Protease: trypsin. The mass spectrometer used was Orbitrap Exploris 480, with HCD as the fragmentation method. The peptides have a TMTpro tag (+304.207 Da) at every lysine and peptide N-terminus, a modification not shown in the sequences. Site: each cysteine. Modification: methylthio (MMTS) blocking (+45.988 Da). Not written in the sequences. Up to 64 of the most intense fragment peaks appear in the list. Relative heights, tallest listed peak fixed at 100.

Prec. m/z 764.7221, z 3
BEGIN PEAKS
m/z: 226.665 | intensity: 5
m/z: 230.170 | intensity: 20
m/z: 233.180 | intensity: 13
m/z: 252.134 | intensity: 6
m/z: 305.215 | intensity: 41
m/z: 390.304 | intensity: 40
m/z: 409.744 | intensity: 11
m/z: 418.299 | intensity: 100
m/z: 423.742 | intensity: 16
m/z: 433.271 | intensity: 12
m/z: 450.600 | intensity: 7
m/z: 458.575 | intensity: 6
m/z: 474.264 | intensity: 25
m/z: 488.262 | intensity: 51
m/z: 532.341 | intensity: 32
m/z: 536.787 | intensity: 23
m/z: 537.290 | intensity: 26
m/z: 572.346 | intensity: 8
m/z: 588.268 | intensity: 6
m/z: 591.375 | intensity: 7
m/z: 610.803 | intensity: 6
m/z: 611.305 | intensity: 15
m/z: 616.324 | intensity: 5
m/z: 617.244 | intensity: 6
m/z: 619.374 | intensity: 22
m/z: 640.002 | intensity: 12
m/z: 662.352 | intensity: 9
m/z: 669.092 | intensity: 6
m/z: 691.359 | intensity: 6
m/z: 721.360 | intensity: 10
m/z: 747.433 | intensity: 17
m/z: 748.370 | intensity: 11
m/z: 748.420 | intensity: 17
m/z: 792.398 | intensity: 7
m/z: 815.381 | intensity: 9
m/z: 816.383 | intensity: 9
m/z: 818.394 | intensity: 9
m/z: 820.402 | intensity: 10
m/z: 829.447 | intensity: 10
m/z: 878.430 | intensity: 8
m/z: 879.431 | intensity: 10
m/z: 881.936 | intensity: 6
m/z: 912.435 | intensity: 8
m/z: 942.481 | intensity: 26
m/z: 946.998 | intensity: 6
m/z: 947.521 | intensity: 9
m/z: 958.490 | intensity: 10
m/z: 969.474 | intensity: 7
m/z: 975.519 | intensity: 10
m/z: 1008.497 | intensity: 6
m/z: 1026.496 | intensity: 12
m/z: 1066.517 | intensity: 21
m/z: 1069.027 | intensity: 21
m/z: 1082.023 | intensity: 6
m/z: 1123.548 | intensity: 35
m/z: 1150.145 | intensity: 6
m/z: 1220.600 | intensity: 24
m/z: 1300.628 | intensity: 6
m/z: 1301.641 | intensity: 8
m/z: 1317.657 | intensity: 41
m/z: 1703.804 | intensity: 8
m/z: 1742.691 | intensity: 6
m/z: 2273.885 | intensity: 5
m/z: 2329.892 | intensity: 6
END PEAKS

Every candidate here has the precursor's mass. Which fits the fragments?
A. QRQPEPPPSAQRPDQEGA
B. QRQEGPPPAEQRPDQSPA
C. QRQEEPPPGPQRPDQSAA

QRQEEPPPGPQRPDQSAA, listed as C.

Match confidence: 99%
Marked peaks: 588.268 y6, 969.474 y9 +PQR, 1026.496 y10 +G, 1123.548 y11 +P, 1220.600 y12 +P, 610.803 y12++, 1317.657 y13 +P, 1703.804 y16 +QEE, 433.271 b1 +Q, 423.742 b4++ +RQE, 975.519 b5 +E, 488.262 b5++, 536.787 b6++ +P, 662.352 b9++ +PPG, 1300.628 y13-NH3, 572.346 b2-NH3, 829.447 b4-NH3, 958.490 b5-NH3, 947.521 a5, 252.134 internal-PPG, 305.215 tag ion, 537.290 b6++ 13C, 1301.641 y13-NH3 13C